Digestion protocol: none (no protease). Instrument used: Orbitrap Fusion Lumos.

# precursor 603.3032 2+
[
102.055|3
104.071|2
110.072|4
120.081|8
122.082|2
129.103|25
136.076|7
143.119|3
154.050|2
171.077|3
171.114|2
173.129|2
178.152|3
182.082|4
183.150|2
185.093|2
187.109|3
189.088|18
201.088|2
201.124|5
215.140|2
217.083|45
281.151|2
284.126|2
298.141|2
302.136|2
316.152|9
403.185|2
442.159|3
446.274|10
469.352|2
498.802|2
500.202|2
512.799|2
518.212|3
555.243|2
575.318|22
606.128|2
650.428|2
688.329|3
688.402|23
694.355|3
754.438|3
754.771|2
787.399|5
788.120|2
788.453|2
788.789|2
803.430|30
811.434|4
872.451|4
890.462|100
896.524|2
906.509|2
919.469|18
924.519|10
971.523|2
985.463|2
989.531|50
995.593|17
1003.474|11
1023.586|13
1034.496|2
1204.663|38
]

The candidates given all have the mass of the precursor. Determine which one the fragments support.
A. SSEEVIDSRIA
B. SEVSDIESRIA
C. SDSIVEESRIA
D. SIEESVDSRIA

Option B, SEVSDIESRIA.

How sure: high
Marked peaks: y4 446.27, y5 575.32, y6 688.40, y7 803.43, y8 890.46, y9 989.53, b2 217.08, b3 316.15, b4 403.19, b5 518.21, b9 1003.47, y8-H2O 872.45, y9-H2O 971.52, b3-H2O 298.14, b5-H2O 500.20, b9-H2O 985.46, a2 189.09, int VS 187.11, int VSD-H2O 284.13, int VSD 302.14, imm. E 102.06